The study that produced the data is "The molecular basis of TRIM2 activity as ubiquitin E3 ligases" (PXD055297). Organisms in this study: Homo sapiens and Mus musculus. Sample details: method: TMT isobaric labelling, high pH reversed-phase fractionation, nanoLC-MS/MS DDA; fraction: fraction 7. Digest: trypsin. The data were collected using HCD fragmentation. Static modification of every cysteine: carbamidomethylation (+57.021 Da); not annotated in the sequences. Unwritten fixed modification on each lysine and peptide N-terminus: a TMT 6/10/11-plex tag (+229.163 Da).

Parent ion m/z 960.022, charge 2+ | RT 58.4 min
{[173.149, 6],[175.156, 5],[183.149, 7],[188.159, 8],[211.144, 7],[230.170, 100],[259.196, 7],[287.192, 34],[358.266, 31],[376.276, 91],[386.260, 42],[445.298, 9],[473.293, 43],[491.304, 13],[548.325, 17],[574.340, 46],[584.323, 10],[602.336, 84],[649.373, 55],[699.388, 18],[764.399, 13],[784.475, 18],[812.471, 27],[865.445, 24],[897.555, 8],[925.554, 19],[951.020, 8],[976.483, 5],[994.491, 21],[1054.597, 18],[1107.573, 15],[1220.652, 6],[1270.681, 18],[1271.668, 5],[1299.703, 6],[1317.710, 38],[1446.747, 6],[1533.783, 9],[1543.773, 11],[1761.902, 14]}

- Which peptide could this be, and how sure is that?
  {"GVSEPLLETDTGDK": "99%"}

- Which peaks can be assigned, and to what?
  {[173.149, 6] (unassigned),[175.156, 5] (unassigned),[183.149, 7] (internal PL-CO),[188.159, 8] (unassigned),[211.144, 7] (internal PL),[230.170, 100] (intact tag),[259.196, 7] (a1),[287.192, 34] (b1),[358.266, 31] (a2),[376.276, 91] (y1),[386.260, 42] (b2),[445.298, 9] (a3),[473.293, 43] (b3),[491.304, 13] (y2),[548.325, 17] (y3),[574.340, 46] (a4),[584.323, 10] (b4-H2O),[602.336, 84] (b4),[649.373, 55] (y4),[699.388, 18] (b5),[764.399, 13] (y5),[784.475, 18] (a6),[812.471, 27] (b6),[865.445, 24] (y6),[897.555, 8] (a7),[925.554, 19] (b7),[951.020, 8] (precursor-H2O++),[976.483, 5] (y7-H2O),[994.491, 21] (y7),[1054.597, 18] (b8),[1107.573, 15] (y8),[1220.652, 6] (y9),[1270.681, 18] (b10),[1271.668, 5] (unassigned),[1299.703, 6] (y10-H2O),[1317.710, 38] (y10),[1446.747, 6] (y11),[1533.783, 9] (y12),[1543.773, 11] (b13),[1761.902, 14] (unassigned)}

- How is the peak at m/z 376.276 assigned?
  m/z 376.276 represents y1, namely the last residue (K), charge 1+.